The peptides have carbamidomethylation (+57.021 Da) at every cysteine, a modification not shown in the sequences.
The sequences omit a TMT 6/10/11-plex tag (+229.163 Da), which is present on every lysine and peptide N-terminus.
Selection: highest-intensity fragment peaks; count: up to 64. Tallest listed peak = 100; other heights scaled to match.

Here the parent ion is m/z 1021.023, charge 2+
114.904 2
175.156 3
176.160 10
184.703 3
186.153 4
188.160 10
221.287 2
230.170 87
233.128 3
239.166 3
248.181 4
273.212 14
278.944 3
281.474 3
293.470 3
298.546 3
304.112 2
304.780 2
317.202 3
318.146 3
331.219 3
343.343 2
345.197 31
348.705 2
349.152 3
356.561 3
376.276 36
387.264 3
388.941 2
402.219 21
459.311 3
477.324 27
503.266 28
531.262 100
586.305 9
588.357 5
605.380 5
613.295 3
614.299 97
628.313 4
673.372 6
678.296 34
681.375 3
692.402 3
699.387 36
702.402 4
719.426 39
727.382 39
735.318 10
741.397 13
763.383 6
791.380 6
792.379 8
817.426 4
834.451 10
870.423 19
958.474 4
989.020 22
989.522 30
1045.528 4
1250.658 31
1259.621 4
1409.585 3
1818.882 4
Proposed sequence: DGEM[Oxidation]IPYGVDNQTK, probability 99%
PTMs: oxidation on M4 | Monoisotopic mass: 2040.0240 Da | Matched intensity: 78% | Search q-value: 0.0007 | Source protein: Immunoglobulin-like and fibronectin type III domain-containing protein 1 (Igfn1, Q3KNY0) | Residues: 409-422 | Measured neutral mass: 2040.031 Da
Fragment ions: 230.170 = intact tag | 317.202 = a1 | 318.146 = PYG internal | 345.197 = b1 | 376.276 = y1 | 402.219 = b2 | 459.311 = y2-18 | 477.324 = y2 | 503.266 = a3 | 531.262 = b3 | 588.357 = y3-17 | 605.380 = y3 | 614.299 = b4-64 | 673.372 = y10-18^2 | 678.296 = b4 | 702.402 = y4-17 | 719.426 = y4 | 727.382 = b5-64 | 763.383 = a5 | 791.380 = b5 | 817.426 = y5-17 | 834.451 = y5 | 870.423 = b6-18 | 989.020 = precursor-64^2 | 989.522 = precursor-64^2 13C | 1250.658 = y9

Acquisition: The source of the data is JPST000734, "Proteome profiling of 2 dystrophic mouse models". The analysed material came from Mus musculus. Sample details: strain: C57BL/6 background; material: tibialis anterior muscle; health: mixed: healthy and Duchenne muscular dystrophy models; time: 80 weeks of age; multiplexed genotypes: wild type, mdx, mdx52 (3 mice each); fraction: IEF fraction 14. The peptides result from digestion with trypsin. The measurements used Q Exactive as the mass spectrometer and HCD for fragmentation.